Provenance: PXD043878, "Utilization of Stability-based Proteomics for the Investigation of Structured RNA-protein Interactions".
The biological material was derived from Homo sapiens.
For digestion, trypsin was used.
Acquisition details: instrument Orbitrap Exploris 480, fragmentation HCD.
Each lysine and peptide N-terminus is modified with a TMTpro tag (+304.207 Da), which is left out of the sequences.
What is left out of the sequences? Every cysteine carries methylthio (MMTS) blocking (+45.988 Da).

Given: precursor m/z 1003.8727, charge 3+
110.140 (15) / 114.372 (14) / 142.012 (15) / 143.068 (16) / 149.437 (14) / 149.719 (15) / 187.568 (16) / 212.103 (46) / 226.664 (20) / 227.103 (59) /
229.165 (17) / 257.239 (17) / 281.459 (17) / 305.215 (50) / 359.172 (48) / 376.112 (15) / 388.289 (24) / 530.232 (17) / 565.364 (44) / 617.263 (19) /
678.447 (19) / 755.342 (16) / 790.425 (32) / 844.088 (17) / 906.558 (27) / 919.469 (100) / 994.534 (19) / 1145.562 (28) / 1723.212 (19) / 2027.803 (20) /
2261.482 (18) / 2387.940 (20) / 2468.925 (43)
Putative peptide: VEEQEPELTSTPNFVVEVIKN
Match probability: 90%
Other contenders: -
Modified residues: only the fixed ones
Explained intensity: 40%
Backbone bonds with an ion: 6 of 20
Protein match: Complement component 1 Q subcomponent-binding protein, mitochondrial (C1QBP, Q07021)
Protein's organism: Homo sapiens
Cleavage: one end was not made by the enzyme
Order not shown by the fragments: V1-Q4, P6-E7, L8-V16, E17-V18, K20-N21
Peaks accounted for:
305.22 cleaved tag
359.17 internal PNF
565.36 y2
678.45 y3
790.43 b4
906.56 y5
919.47 b5
1145.56 b7